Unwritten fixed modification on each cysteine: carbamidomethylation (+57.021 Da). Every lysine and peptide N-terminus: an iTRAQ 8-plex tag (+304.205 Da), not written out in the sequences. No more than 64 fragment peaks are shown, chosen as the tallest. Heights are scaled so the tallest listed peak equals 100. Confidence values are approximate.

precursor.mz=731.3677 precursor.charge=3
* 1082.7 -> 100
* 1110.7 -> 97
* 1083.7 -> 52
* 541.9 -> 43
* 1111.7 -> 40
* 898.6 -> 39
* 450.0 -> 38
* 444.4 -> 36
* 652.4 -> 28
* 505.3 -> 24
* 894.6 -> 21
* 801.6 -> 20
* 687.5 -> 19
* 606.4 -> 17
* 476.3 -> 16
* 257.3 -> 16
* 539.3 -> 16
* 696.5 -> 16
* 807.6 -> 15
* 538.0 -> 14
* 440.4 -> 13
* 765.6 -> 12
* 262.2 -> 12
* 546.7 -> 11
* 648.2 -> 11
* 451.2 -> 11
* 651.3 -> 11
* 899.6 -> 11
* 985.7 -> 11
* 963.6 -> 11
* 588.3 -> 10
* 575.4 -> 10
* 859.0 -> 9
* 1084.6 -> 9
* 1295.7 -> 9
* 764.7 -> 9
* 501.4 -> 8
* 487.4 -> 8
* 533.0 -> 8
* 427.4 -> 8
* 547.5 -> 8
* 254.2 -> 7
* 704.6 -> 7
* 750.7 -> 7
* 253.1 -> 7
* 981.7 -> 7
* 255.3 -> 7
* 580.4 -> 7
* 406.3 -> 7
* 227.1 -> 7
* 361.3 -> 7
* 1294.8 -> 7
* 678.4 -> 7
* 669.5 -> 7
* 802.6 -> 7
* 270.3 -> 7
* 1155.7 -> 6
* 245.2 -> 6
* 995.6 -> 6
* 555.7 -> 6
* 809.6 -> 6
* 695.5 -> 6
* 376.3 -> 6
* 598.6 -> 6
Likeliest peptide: TVTSGGSSEPSPPEVDVSR
Conf.: secure, 99%
Alternatives: none
Formula: C84[13C]7H150N25[15N]O36
Calculated monoisotopic mass: 2191.0911 Da
Precursor mass error: -4.5 ppm
Backbone bonds with an ion: 14 of 18
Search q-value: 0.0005
Measured neutral mass: 2191.081 Da
Residues the ladder does not order: T3-G6, S18-R19
Assignments:
262.2	y2
361.3	y3
476.3	y4
575.4	y5
704.6	y6
801.6	y7
898.6	y8
450.0	y8^2
985.7	y9
1082.7	y10
541.9	y10^2
406.3	b1
505.3	b2
807.6	b6
894.6	b7
981.7	b8
1110.7	b9
1294.8	b11
648.2	b11^2
696.5	b12^2
809.6	b14^2
859.0	b15^2
245.2	y2-NH3
533.0	y10-H2O^2
487.4	b2-H2O
963.6	b8-H2O
606.4	b3 or y11^2
687.5	b12-H2O^2 or y6-NH3
802.6	y7 13C
899.6	y8 13C
1083.7	y10 13C
1111.7	b9 13C

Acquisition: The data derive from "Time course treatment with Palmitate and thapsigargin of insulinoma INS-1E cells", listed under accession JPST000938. Derived from Rattus rattus. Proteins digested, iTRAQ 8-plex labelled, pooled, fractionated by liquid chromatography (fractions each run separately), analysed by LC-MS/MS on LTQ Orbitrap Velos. The digestion used trypsin. Instrument used: LTQ Orbitrap Velos. Fragmentation used: CID. Low-resolution MS/MS; allow 0.5 m/z on fragment masses.